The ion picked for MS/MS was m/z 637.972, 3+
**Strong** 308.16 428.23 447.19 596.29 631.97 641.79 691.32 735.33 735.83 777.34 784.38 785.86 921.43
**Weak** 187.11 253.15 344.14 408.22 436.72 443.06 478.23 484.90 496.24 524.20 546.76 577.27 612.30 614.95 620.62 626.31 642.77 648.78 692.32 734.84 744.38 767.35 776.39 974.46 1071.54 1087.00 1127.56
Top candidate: QTLTSVMETHINNVMGH [very likely, 85%]
Mods: none
Elemental formula: C79H130N24O27S2
Calculated mass: 1910.8979 Da
Share of listed intensity explained: 38%
Bond coverage: 6 of 16
Protein match: Beta-xylanase (CHGG_00030, Q2HIC4)
Position in protein: 119-135
Observed mass: 1910.894 Da
Order not shown by the fragments: Q1-T4, M7-T9, I11-V14, M15-H17
Fragment matches: 344.14: y3, 784.38: y7, 921.43: y8, 641.79: y11++, 691.32: y12++, 734.84: y13++, 767.35: y7-NH3, 974.46: b9-NH3, 612.30: b11-H2O++, 776.39: b14-NH3++, 631.97: prec-H2O+++

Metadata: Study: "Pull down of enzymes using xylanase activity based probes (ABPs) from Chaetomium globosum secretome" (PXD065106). Material from Chaetomium globosum was analysed. Sample details: material: secretome; medium: Mandels medium with 10 g/L arabinoxylan; extract: streptavidin bead pull-down, tryptic digest. Digestion: trypsin. MS/MS acquired on timsTOF HT.